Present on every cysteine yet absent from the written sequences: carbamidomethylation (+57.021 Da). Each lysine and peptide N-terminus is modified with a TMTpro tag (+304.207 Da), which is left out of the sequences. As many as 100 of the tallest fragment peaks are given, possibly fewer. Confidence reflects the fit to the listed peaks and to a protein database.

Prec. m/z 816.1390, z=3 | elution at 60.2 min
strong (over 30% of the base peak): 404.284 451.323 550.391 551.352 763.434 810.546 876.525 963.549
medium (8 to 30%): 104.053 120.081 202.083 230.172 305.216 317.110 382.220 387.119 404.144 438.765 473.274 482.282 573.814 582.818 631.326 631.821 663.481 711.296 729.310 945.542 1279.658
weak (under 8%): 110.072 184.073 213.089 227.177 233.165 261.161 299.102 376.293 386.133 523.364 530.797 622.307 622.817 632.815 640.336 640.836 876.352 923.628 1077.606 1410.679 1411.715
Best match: VFPDLSNSDMLLFIVK
Estimated probability: 0.99
Modified residues: only the fixed ones | Chemical formula: C102[13C]14H186N20[15N]4O30S | Theoretical neutral mass: 2445.3839 Da | Mass error: +4.6 ppm | Share of listed intensity explained: 78% | Bond coverage: 13 of 15 | Precursor neutral mass: 2445.395 Da
Peak annotations: 104.05 -> imm M | 120.08 -> imm F | 184.07 -> internal SN-H2O | 202.08 -> internal SN | 213.09 -> internal PD | 227.18 -> internal LL | 233.17 -> internal LF-CO | 261.16 -> internal LF | 299.10 -> internal NSD-H2O | 305.22 -> intact tag | 317.11 -> internal NSD | 376.29 -> a1 | 404.14 -> internal SNSD | 404.28 -> b1 | 451.32 -> y1 | 523.36 -> a2 | 550.39 -> y2 | 551.35 -> b2 | 663.48 -> y3 | 763.43 -> b4 | 810.55 -> y4 | 876.53 -> b5 | 923.63 -> y5 | 945.54 -> b6-H2O | 963.55 -> b6 | 1077.61 -> b7 | 1279.66 -> b9 | 1410.68 -> b10

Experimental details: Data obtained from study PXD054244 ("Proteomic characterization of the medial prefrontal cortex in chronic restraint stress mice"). Sample origin: Mus musculus. Sample details: material: medial prefrontal cortex. For digestion, trypsin was used. The peptides were measured on Orbitrap Fusion Lumos.